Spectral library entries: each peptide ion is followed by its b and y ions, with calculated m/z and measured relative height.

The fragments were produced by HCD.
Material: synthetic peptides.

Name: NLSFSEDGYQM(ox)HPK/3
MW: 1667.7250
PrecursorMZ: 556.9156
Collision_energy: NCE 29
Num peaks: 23
147.11 70 y1
191.12 90 y3²⁺
228.13 490 b2
244.17 500 y2
315.17 60 b3
328.66 30 y5²⁺
381.22 100 y3
410.19 20 y6²⁺
438.71 110 y7²⁺
496.22 130 y8²⁺
528.26 160 y4
560.74 120 y9²⁺
604.26 749 y10²⁺
656.32 210 y5
677.79 350 y11²⁺
713.29 30 b12²⁺
721.31 999 y12²⁺
777.85 40 y13²⁺
819.38 90 y6
876.40 300 y7
991.43 300 y8
1120.47 110 y9
1207.50 250 y10

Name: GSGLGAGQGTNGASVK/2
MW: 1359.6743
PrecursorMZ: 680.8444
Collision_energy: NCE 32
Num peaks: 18
147.11 130 y1
202.08 80 b3
246.18 80 y2
315.17 110 b4
333.21 200 y3
372.19 60 b5
404.25 90 y4
443.22 60 b6
461.27 180 y5
575.31 130 y6
580.31 40 y13²⁺
676.36 110 y7
733.38 669 y8
861.44 110 y9
900.42 60 b11
918.46 849 y10
989.50 280 y11
1046.52 999 y12

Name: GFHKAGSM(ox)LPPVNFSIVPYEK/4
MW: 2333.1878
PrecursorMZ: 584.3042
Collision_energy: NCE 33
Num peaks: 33
147.11 90 y1
205.10 20 b2
229.12 10 b7³⁺
268.64 40 y4²⁺
276.16 120 y2
318.17 20 y5²⁺
342.16 50 b3
348.18 50 b10³⁺
380.53 10 b11³⁺
416.69 50 b8²⁺
439.22 100 y3
470.25 30 b4
473.23 370 b9²⁺
500.59 10 b14³⁺
521.76 470 b10²⁺
536.27 999 y4
541.29 20 b5
548.79 10 y9²⁺
570.29 110 b11²⁺
598.31 20 b6
619.82 280 b12²⁺
635.34 340 y5
676.84 290 b13²⁺
695.37 10 y12²⁺
748.42 170 y6
750.38 40 b14²⁺
793.89 40 b15²⁺
832.38 30 b8
835.46 230 y7
945.46 180 b9
982.52 50 y8
1042.51 10 b10
1096.57 20 y9

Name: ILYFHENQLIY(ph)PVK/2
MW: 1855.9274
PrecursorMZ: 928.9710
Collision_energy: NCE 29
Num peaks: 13
147.11 230 y1
227.18 260 b2
343.23 869 y3
586.26 919 y4
660.82 310 y10²⁺
815.89 999 y12²⁺
1045.51 310 b8
1054.53 260 y8
1183.58 230 y9
1271.68 250 b10
1320.63 250 y10
1514.71 859 b11
1630.77 260 y12

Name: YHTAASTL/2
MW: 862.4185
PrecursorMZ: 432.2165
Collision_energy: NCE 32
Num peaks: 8
132.10 859 y1
233.15 260 y2
301.13 999 b2
402.18 350 b3
473.21 200 b4
544.25 370 b5
631.28 100 b6
732.33 30 b7

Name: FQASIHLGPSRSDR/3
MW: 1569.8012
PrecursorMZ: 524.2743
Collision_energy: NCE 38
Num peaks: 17
175.12 639 y1
276.13 360 b2
290.15 20 y2
347.17 50 b3
359.19 30 y6²⁺
377.18 40 y3
387.70 180 y7²⁺
444.24 220 y8²⁺
512.77 410 y9²⁺
569.31 140 y10²⁺
612.83 400 y11²⁺
648.34 999 y12²⁺
712.37 130 y13²⁺
717.36 20 y6
774.39 70 y7
887.47 30 y8
1024.53 10 y9

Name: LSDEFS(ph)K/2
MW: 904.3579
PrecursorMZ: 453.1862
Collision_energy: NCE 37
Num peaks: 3
147.11 999 y1
201.12 619 b2
314.11 180 y2

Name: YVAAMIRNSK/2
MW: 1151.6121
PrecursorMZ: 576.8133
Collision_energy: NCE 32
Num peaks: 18
147.11 110 y1
234.14 20 y2
263.14 330 b2
334.18 140 b3
348.19 20 y3
374.71 10 y6²⁺
405.21 40 b4
410.23 80 y7²⁺
445.75 230 y8²⁺
495.28 130 y9²⁺
504.29 70 y4
617.37 110 y5
748.41 200 y6
819.45 270 y7
890.49 999 y8
919.48 20 b8
989.56 40 y9
1006.51 30 b9

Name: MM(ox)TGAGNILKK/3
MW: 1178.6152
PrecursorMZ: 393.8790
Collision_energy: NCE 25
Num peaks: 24
147.11 190 y1
251.19 70 y4²⁺
275.21 170 y2
279.08 190 b2
308.21 40 y5²⁺
336.72 90 y6²⁺
372.24 110 y7²⁺
380.13 40 b3
388.29 470 y3
400.75 290 y8²⁺
437.15 120 b4
451.28 999 y9²⁺
501.38 190 y4
508.19 80 b5
517.26 10 b10²⁺
524.79 559 y10²⁺
565.21 60 b6
615.42 50 y5
672.44 220 y6
679.25 160 b7
743.48 120 y7
792.34 20 b8
800.50 230 y8
901.55 20 y9

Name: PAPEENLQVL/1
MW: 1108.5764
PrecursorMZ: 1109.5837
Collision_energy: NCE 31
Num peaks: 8
169.10 170 b2
395.19 330 b4
524.24 649 b5
638.28 709 b6
751.36 999 b7
879.42 849 b8
941.49 569 y8
978.49 629 b9

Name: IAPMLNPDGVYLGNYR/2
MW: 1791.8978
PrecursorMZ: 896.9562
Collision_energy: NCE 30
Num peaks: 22
175.12 40 y1
185.13 40 b2
282.18 90 b3
338.18 30 y2
413.22 100 b4
452.23 20 y3
509.25 130 y4
526.31 40 b5
577.29 80 y10²⁺
622.33 90 y5
640.35 40 b6
785.39 190 y6
804.90 160 y14²⁺
840.41 20 y15²⁺
884.46 40 y7
941.48 400 y8
1056.51 100 y9
1153.56 999 y10
1267.61 360 y11
1380.69 160 y12
1511.73 20 y13
1608.78 20 y14

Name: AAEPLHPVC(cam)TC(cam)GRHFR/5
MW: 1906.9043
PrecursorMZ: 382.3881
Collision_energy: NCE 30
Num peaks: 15
143.08 160 b2
175.12 170 y1
272.12 10 b3
322.19 60 y2
336.69 80 y5²⁺
416.70 130 y6²⁺
430.54 80 y10³⁺
459.25 150 y3
467.23 200 y7²⁺
476.22 110 y11³⁺
547.24 450 y8²⁺
596.78 190 y9²⁺
645.30 999 y10²⁺
713.83 70 y11²⁺
770.37 20 y12²⁺